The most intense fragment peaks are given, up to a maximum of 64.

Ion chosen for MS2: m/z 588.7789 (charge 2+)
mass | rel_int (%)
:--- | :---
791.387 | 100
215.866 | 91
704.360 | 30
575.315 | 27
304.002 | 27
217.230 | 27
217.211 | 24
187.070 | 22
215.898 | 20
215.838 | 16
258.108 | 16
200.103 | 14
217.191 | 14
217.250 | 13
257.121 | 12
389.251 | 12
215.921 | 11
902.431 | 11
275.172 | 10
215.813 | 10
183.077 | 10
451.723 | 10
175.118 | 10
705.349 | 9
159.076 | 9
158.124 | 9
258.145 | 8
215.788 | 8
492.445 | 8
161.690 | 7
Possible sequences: {"ADAQSEADLTR": 0.99}
Modifications: none; Share of listed intensity explained: 40%; Bonds covered: 7 of 10; Organism: Danio rerio; Residues the ladder does not order: A1-D2, A7-D8, L9-T10
Peak identities:
* 159.076 = a2
* 175.118 = y1
* 187.070 = b2
* 258.108 = b3
* 389.251 = y3
* 575.315 = y5
* 704.360 = y6
* 791.387 = y7
* 902.431 = y8-NH3

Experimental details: The material is from Danio rerio. Sample conditions: material: photoreceptor outer segments (retina); genotype: bbs1 knockout; time: adult, 5 months; extract: sucrose gradient enriched outer segments. Protein digestion was performed with trypsin. Which instrument and fragmentation? Q Exactive HF and HCD.